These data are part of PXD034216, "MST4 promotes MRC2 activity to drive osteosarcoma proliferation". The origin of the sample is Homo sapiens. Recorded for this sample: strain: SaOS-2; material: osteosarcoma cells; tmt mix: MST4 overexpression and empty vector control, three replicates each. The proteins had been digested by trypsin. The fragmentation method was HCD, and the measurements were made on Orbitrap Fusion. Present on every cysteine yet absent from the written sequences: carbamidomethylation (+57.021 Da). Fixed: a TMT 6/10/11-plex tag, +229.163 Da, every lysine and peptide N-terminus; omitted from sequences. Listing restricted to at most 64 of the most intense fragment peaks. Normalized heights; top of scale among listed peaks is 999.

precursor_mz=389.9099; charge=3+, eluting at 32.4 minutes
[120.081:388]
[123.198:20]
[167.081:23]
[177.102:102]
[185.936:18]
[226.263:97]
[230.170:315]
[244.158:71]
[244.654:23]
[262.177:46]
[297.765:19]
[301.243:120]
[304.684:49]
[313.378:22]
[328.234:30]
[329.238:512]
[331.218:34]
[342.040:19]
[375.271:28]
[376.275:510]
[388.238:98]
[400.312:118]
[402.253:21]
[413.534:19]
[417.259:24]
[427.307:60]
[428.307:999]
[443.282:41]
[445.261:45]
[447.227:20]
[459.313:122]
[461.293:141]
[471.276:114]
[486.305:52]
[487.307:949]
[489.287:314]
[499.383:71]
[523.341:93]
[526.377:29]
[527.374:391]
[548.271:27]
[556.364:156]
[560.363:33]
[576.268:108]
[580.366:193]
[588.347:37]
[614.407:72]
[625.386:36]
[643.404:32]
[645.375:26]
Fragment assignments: y1 +K at 376.275, y2 +F at 523.341, y2^2+ at 262.177, y3 +G at 580.366, b1 +T at 331.218, b2 +G at 388.238, b3 +T at 489.287, b4 +V at 588.347, b5 +G at 645.375, b3-H2O at 471.276, a3 at 461.293, a4 at 560.363, immonium F at 120.081, intact tag at 230.170
Candidates, best first:
* TGTVGFK (near certain)
Modified residues: only the fixed ones | Elemental formula: C48[13C]8H92N10[15N]2O14 | Calculated monoisotopic mass: 1166.7065 Da | Precursor mass error: +1.2 ppm | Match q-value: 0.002 | Source protein: Ras-related protein Rab-34 (RAB34, Q9BZG1) | Protein's organism: Homo sapiens | Residues whose order the peaks leave open: none